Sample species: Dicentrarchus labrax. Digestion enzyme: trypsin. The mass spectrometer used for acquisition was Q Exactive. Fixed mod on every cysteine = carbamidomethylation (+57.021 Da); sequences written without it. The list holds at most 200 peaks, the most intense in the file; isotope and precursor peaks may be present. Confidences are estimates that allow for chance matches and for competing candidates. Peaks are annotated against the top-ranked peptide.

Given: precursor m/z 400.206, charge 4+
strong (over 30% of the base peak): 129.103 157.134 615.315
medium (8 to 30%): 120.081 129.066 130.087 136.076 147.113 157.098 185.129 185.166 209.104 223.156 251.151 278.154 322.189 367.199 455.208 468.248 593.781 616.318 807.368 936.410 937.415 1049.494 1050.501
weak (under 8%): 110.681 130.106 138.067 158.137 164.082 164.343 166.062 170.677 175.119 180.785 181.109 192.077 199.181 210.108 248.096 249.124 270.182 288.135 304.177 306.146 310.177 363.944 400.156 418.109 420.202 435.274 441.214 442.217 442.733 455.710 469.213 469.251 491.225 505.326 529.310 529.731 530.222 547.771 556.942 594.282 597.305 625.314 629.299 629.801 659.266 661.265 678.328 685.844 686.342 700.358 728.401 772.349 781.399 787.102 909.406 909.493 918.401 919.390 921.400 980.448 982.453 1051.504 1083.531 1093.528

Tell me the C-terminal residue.
Lysine, symbol K.

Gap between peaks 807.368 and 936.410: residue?
The peaks are 129.042 apart, matching glutamate (E) with residue mass 129.043.

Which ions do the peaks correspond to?
y(1) +K (147.113), y(2) +M (278.154), y(5) +ERD (678.328), y(6) +E (807.368), y(7) +E (936.410), y(8) +L (1049.494), y(9)++ +H (593.781), y(10)++ +A (629.299), y(11)++ +L (685.844), b(2) +AG (129.066), y(1)-H2O (129.103), y(1)-NH3 (130.087), y(7)-H2O (918.401), y(7)-NH3 (919.390), y(1)-H2O 13C (130.106), y(9)++ 13C (594.282), y(10)++ 13C (629.801), y(11)++ 13C (686.342), y(7) 13C (937.415), y(8) 13C (1050.501), y(8) 13C2 (1051.504)

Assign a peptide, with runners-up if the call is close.
AGVLAHLEEERDMK (near certain)